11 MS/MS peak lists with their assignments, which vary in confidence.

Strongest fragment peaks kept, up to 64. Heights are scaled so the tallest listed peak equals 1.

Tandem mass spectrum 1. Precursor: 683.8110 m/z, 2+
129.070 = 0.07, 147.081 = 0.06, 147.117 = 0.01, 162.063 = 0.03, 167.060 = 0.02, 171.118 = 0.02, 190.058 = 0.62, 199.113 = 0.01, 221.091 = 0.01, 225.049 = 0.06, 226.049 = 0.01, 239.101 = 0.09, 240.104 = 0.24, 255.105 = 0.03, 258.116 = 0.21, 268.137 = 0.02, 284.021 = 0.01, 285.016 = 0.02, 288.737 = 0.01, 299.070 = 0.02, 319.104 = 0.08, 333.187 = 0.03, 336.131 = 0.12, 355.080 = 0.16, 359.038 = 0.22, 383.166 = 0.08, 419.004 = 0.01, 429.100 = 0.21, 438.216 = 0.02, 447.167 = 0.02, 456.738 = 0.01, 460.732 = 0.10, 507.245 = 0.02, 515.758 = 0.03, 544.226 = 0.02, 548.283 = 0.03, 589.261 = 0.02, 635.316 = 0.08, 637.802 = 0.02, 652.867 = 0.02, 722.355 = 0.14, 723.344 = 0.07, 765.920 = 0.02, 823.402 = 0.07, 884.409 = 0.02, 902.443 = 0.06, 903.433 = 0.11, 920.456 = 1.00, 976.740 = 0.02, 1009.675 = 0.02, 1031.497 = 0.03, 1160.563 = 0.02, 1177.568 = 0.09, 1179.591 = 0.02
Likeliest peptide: (+42.01)-M(+15.99)EKPTSSTNGEK, 55%
Annotation: 1177.57 (y11), 1031.50 (y10-NH3), 515.76 (y10-H2O^2), 1160.56 (y11-NH3)

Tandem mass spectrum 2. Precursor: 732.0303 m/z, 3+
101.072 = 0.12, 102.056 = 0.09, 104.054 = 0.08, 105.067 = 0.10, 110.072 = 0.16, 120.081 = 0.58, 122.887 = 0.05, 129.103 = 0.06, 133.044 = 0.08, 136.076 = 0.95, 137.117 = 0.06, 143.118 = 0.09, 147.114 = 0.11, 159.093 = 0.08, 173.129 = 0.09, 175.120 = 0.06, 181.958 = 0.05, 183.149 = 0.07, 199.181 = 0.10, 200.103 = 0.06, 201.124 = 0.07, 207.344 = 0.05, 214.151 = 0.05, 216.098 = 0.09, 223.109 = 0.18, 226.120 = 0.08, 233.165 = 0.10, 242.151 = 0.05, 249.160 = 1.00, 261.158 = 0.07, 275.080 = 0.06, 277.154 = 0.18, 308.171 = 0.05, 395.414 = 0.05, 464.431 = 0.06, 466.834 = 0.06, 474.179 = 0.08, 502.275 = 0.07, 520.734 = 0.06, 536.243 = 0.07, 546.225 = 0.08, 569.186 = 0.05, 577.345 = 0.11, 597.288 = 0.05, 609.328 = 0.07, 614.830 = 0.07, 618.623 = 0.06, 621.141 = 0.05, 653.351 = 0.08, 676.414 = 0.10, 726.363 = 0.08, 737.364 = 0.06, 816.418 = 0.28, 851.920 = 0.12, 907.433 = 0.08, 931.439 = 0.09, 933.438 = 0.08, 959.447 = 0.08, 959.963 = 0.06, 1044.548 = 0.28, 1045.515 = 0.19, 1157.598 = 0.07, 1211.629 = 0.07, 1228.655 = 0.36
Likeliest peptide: YISQN(+0.98)DMIAILDYHNQVR, 85%; alternatively YISQ(+0.98)NDMIAILDYHNQVR, 5%
The doubt is over which residue is modified.
Mods: deamidation on N5
Theoretical neutral mass: 2193.0525 Da
Explained intensity: 55%
Bond coverage: 9 of 17
Species: Homo sapiens
Order taken from the database: Y1-I2, S3-Q4, N5-I8, H14-V17
Annotation for the first candidate: 175.12 (y1), 653.35 (y5), 816.42 (y6), 931.44 (y7), 1044.55 (y8), 1157.60 (y9), 1228.66 (y10), 614.83 (y10^2), 851.92 (y14^2), 959.45 (y16^2), 277.15 (b2), 1211.63 (y10-NH3), 907.43 (y15-NH3^2), 249.16 (a2), 726.36 (p-NH3^3), 173.13 (int(IS-CO)), 201.12 (int(IS)), 216.10 (int(SQ)), 101.07 (Q immonium), 104.05 (M immonium), 110.07 (H immonium), 136.08 (Y immonium)

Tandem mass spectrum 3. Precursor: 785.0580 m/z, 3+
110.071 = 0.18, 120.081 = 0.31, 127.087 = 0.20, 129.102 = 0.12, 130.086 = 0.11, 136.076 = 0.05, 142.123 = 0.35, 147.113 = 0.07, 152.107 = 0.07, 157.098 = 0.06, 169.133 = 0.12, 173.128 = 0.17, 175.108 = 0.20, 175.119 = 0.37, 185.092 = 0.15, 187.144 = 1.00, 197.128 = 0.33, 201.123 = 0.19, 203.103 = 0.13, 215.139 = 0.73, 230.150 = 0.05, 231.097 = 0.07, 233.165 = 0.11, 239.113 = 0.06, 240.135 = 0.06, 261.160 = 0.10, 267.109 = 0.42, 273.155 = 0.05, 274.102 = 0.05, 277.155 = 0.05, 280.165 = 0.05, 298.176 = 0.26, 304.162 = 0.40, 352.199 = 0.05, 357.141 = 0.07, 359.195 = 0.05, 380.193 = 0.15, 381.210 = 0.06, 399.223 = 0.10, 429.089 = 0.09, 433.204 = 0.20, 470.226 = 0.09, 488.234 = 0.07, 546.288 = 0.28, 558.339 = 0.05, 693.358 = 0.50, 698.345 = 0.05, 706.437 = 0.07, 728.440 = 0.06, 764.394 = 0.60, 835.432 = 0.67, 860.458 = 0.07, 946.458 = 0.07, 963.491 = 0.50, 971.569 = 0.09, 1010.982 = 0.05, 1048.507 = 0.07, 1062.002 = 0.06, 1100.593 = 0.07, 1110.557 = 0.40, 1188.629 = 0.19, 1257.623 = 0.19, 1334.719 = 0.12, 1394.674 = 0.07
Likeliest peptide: ITTTK(+43.01)QQDHFFQAAFLEER, 65%; alternatively (+43.01)-ITTTKQQDHFFQAAFLEER, 35%
The doubt is over which residue is modified.
Species: Homo sapiens
Annotation for the first candidate: 175.12 (y1), 304.16 (y2), 433.20 (y3), 546.29 (y4), 693.36 (y5), 764.39 (y6), 835.43 (y7), 963.49 (y8), 1110.56 (y9), 1257.62 (y10), 1394.67 (y11), 215.14 (b2), 946.46 (y8-NH3), 1010.98 (y16-NH3^2), 197.13 (b2-H2O), 298.18 (b3-H2O), 399.22 (b4-H2O), 187.14 (a2), 175.11 (int(TT-CO)), 185.09 (int(TT-H2O)), 203.10 (int(TT)), 233.17 (int(FL-CO)), 261.16 (int(FL)), 273.16 (int(TK(+43.01))), 110.07 (H immonium), 120.08 (F immonium)

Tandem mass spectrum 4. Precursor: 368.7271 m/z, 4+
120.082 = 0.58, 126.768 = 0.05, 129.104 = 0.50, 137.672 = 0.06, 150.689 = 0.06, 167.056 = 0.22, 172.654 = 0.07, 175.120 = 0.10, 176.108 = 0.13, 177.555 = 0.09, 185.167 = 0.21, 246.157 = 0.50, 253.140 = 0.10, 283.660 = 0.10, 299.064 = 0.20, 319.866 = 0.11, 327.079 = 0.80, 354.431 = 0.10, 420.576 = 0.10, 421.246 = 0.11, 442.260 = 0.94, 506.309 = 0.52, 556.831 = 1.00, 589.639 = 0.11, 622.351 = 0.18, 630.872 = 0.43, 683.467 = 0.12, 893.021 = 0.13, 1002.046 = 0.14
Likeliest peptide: VIFTKPVRGVEAR, 99%
Mods: none
Theoretical neutral mass: 1470.8671 Da
Explained intensity: 51%
Bond coverage: 6 of 12
Species: Homo sapiens
Order taken from the database: V1-I2, P6-E11
Annotation: 175.12 (y1), 246.16 (y2), 442.26 (y8^2), 506.31 (y9^2), 556.83 (y10^2), 420.58 (y11^3), 185.17 (a2), 120.08 (F immonium)

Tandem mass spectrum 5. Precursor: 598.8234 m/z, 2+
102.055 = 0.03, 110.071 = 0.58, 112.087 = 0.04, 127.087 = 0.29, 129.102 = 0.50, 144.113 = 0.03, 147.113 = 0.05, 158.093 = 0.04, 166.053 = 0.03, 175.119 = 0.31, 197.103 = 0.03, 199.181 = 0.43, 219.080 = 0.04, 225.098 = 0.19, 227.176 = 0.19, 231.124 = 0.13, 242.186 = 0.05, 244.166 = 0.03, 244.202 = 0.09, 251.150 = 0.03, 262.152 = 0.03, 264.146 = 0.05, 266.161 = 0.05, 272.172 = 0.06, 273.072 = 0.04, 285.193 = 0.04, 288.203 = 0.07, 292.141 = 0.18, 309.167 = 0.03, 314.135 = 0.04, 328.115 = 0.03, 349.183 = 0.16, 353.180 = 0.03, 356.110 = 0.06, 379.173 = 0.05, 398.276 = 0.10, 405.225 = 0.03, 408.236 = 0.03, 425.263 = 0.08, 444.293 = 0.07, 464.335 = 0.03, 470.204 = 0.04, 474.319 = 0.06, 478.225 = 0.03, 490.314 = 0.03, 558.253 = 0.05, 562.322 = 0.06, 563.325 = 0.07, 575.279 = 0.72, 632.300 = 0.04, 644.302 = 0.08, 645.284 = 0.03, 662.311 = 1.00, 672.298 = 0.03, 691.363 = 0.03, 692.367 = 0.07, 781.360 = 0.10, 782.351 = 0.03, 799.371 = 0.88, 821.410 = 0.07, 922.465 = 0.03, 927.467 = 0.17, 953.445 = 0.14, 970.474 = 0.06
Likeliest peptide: (+43.01)-ILKHSPESSR, 85%; alternatively ILK(+43.01)HSPESSR, 15%
The doubt is over which residue is modified.
Mods: carbamylation on the N-terminus
Theoretical neutral mass: 1195.6309 Da
Explained intensity: 64%
Bond coverage: 8 of 9
Species: Homo sapiens
Order taken from the database: I1-L2
Annotation for the first candidate: 175.12 (y1), 262.15 (y2), 349.18 (y3), 478.23 (y4), 575.28 (y5), 662.31 (y6), 799.37 (y7), 927.47 (y8), 398.28 (b3), 158.09 (y1-NH3), 558.25 (y5-NH3), 644.30 (y6-H2O), 645.28 (y6-NH3), 781.36 (y7-H2O), 129.10 (a1), 242.19 (a2), 197.10 (int(HS-CO)), 225.10 (int(HS)), 266.16 (int(KH)), 314.14 (int(SPE)), 102.06 (E immonium), 110.07 (H immonium), 112.09 (R-NH3 immonium)

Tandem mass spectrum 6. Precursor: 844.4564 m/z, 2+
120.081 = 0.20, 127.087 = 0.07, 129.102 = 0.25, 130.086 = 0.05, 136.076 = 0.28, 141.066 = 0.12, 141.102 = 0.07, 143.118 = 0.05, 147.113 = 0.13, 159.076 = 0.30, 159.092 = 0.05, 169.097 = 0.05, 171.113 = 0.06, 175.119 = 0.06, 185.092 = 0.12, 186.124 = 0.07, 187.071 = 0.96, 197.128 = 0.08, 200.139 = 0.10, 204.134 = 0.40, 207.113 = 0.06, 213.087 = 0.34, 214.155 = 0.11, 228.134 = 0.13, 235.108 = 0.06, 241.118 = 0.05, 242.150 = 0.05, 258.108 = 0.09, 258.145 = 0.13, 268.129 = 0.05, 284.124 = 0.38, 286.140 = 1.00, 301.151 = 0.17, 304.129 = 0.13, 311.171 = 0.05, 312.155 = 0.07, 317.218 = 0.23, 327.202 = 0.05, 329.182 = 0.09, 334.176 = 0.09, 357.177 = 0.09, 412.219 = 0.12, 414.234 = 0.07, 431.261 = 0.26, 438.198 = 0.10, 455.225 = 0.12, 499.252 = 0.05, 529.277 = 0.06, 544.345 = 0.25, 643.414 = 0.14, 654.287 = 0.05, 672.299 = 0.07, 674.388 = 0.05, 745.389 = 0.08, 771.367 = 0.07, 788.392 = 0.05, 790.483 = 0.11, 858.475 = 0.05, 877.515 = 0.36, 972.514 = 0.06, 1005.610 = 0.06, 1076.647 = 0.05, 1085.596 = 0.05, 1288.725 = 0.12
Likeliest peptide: GEVAPDAK(+43.01)SFVLNLGK, 90%; alternatively (+43.01)-GEVAPDAKSFVLNLGK, 5%
The doubt is over which residue is modified.
Mods: carbamylation on K8
Theoretical neutral mass: 1686.8941 Da
Explained intensity: 73%
Bond coverage: 11 of 15
Species: Homo sapiens
Order taken from the database: G1-E2, P5-K8
Annotation for the first candidate: 147.11 (y1), 204.13 (y2), 317.22 (y3), 431.26 (y4), 544.35 (y5), 643.41 (y6), 790.48 (y7), 877.52 (y8), 187.07 (b2), 286.14 (b3), 357.18 (b4), 129.10 (y1-H2O), 130.09 (y1-NH3), 186.12 (y2-H2O), 414.23 (y4-NH3), 268.13 (b3-H2O), 159.08 (a2), 258.15 (a3), 329.18 (a4), 141.10 (int(AP-CO)), 143.12 (int(VA-CO)), 169.10 (int(AP)), 171.11 (int(VA)), 185.09 (int(PD-CO)), 200.14 (int(LN-CO)), 207.11 (int(SF-CO)), 213.09 (int(PD)), 228.13 (int(LN)), 235.11 (int(SF)), 284.12 (int(APD)), 327.20 (int(VLN)), 334.18 (int(SFV)), 455.23 (int(PDAK(+43.01))), 120.08 (F immonium)

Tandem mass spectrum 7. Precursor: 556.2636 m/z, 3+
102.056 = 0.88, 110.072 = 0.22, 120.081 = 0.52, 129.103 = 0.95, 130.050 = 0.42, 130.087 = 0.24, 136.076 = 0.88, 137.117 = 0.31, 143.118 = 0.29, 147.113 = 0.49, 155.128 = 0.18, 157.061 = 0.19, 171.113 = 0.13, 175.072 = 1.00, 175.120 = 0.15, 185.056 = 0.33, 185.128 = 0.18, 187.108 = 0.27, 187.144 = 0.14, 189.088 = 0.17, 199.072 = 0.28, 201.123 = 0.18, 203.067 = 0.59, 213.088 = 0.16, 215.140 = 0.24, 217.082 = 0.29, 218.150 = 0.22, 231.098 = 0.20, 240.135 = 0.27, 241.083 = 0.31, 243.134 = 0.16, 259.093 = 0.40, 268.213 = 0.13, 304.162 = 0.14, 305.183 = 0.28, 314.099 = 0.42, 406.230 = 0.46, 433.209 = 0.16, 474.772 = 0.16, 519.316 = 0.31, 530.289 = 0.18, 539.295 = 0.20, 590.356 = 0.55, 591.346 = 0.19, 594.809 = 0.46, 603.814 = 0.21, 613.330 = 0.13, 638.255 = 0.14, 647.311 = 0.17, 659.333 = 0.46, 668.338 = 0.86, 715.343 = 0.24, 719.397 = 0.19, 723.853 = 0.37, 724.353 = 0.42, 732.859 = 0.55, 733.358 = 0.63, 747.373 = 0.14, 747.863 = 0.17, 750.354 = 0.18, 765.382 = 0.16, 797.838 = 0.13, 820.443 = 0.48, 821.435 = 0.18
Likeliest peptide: DSQ(+0.98)EEEKTEALTSAK, 99%
Mods: deamidation on Q3
Theoretical neutral mass: 1665.7581 Da
Explained intensity: 70%
Bond coverage: 13 of 14
Species: Homo sapiens
Order taken from the database: D1-S2
Annotation: 147.11 (y1), 218.15 (y2), 305.18 (y3), 406.23 (y4), 519.32 (y5), 590.36 (y6), 719.40 (y7), 820.44 (y8), 474.77 (y9^2), 539.30 (y10^2), 603.81 (y11^2), 668.34 (y12^2), 732.86 (y13^2), 203.07 (b2), 129.10 (y1-H2O), 130.09 (y1-NH3), 201.12 (y2-NH3), 530.29 (y10-H2O^2), 594.81 (y11-H2O^2), 659.33 (y12-H2O^2), 723.85 (y13-H2O^2), 724.35 (y13-NH3^2), 185.06 (b2-H2O), 314.10 (b3-H2O), 175.07 (a2), 185.13 (int(AL)), 187.14 (int(LT-CO)), 189.09 (int(TS)), 199.07 (int(SQ(+0.98)-H2O)), 213.09 (int(TE-H2O)), 215.14 (int(LT)), 217.08 (int(SQ(+0.98))), 231.10 (int(TE)), 241.08 (int(Q(+0.98)E-H2O)), 259.09 (int(Q(+0.98)E)), 102.06 (E immonium), 733.36 (y13^2 isotope)

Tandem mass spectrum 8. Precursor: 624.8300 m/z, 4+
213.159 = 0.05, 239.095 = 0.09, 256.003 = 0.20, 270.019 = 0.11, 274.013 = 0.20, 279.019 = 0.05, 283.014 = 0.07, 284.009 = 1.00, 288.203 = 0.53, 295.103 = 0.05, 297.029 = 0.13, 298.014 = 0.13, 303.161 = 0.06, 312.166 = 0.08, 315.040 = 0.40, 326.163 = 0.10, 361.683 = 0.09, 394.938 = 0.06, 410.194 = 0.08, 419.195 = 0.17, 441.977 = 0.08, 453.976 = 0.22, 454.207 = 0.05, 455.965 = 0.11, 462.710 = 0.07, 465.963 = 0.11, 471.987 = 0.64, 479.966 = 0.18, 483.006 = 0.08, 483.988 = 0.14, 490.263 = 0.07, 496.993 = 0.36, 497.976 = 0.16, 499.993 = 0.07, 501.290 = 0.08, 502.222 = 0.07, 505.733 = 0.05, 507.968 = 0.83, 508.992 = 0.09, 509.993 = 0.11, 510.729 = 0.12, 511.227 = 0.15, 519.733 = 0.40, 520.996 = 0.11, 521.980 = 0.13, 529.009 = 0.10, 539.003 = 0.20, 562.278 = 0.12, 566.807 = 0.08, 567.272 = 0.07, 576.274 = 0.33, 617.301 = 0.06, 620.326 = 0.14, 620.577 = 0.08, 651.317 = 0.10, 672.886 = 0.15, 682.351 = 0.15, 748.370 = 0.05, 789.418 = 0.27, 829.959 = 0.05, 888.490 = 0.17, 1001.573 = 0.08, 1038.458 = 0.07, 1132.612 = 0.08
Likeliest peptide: ELRDHADSNIVIMLVGNKSDLR at M+1, 90%
Mods: none
Theoretical neutral mass: 2494.2962 Da
Explained intensity: 36%
Bond coverage: 12 of 21
Order taken from the database: E1-H5, V11-I12, G16-K18, S19-D20, L21-R22
Annotation: 288.20 (y2), 490.26 (y4), 789.42 (y7), 888.49 (y8), 1001.57 (y9), 501.29 (y9^2), 1132.61 (y10), 566.81 (y10^2), 672.89 (y12^2), 829.96 (y15^2), 651.32 (b5), 326.16 (b5^2), 361.68 (b6^2), 419.20 (b7^2), 462.71 (b8^2), 1038.46 (b9), 519.73 (b9^2), 576.27 (b10^2), 682.35 (b12^2), 410.19 (b7-H2O^2), 510.73 (b9-H2O^2), 567.27 (b10-H2O^2), 617.30 (b11-NH3^2), 620.33 (p-NH3^4), 511.23 (b9-H2O^2 isotope), 620.58 (p-NH3^4 isotope)

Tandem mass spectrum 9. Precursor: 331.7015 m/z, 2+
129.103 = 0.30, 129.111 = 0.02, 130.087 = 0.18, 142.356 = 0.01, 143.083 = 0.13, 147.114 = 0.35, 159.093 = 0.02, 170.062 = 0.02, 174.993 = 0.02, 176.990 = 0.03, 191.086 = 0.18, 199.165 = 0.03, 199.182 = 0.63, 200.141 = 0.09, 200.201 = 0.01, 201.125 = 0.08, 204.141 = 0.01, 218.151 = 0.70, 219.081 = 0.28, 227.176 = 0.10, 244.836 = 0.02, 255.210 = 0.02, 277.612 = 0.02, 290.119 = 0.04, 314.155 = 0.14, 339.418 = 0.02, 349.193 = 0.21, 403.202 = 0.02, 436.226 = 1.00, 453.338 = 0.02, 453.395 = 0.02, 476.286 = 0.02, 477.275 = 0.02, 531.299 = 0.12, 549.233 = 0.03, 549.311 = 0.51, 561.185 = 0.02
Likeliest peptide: LLSMAK, 98%
Mods: none
Theoretical neutral mass: 661.3833 Da
Explained intensity: 88%
Bond coverage: 5 of 5
Order taken from the database: none
Annotation: 147.11 (y1), 218.15 (y2), 349.19 (y3), 436.23 (y4), 549.31 (y5), 227.18 (b2), 129.10 (y1-H2O), 130.09 (y1-NH3), 200.14 (y2-H2O), 201.13 (y2-NH3), 531.30 (y5-H2O), 199.18 (a2), 191.09 (int(SM-CO)), 219.08 (int(SM)), 290.12 (int(SMA)), 403.20 (int(LSMA))

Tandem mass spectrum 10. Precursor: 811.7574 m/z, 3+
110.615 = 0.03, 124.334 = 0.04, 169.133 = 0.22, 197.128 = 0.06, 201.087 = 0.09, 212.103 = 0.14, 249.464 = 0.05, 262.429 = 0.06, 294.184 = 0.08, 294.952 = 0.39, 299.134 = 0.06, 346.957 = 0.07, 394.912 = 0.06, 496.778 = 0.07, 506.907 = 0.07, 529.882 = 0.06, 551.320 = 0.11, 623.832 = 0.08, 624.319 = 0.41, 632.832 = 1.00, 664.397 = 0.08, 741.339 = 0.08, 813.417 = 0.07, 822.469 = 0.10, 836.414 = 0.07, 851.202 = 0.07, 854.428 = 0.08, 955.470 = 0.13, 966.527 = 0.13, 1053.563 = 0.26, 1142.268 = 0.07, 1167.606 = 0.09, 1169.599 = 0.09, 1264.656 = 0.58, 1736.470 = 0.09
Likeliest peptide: AELQTESLTPVPNSGSSALGSLFK, 90%
Mods: none
Theoretical neutral mass: 2432.2435 Da
Explained intensity: 75%
Bond coverage: 9 of 23
Species: Homo sapiens
Order taken from the database: A1-E2, L3-V11, G15-S16, S17-A18, G20-L22, F23-K24
Annotation: 294.18 (y2), 551.32 (y5), 664.40 (y6), 822.47 (y8), 966.53 (y10), 1053.56 (y11), 1167.61 (y12), 1264.66 (y13), 632.83 (y13^2), 201.09 (b2), 1169.60 (b11), 623.83 (y13-H2O^2), 624.32 (y13-NH3^2), 741.34 (b7-H2O), 854.43 (b8-H2O), 955.47 (b9-H2O), 169.13 (int(PV-CO)), 197.13 (int(PV)), 212.10 (int(PN)), 299.13 (int(PNS))

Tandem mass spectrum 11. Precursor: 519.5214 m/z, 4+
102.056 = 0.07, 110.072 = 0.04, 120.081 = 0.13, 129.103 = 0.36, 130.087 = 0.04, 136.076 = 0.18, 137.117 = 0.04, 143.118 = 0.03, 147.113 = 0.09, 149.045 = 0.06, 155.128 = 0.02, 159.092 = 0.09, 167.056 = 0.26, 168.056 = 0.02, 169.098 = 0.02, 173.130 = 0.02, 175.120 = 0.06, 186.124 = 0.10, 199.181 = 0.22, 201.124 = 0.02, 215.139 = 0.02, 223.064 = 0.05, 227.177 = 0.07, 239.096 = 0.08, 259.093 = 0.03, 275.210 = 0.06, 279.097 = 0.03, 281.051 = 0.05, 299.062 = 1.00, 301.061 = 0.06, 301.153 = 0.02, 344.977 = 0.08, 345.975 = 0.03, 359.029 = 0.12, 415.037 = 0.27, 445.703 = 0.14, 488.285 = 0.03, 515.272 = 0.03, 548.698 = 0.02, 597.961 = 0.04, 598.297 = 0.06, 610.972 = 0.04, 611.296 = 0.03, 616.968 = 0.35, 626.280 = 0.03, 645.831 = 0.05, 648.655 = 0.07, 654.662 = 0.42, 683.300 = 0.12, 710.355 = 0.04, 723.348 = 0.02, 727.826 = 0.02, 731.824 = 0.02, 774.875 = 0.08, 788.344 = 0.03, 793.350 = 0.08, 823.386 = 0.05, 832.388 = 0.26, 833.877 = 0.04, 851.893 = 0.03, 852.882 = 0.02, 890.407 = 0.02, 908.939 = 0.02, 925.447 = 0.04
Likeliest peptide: ILGKN(+0.98)EETLREEEEEKK, 99%
Mods: deamidation on N5
Theoretical neutral mass: 2074.0430 Da
Explained intensity: 38%
Bond coverage: 9 of 16
Species: Homo sapiens
Order taken from the database: T8-E15
Annotation: 147.11 (y1), 275.21 (y2), 645.83 (y10^2), 710.36 (y11^2), 774.88 (y12^2), 832.39 (y13^2), 597.96 (y14^3), 616.97 (y15^3), 654.66 (y16^3), 227.18 (b2), 129.10 (y1-H2O), 130.09 (y1-NH3), 823.39 (y13-H2O^2), 199.18 (a2), 301.15 (int(GKN(+0.98))), 102.06 (E immonium), 598.30 (y14^3 isotope)

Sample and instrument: Biological source: Homo sapiens. Proteolysis: trypsin. Fragmented using HCD.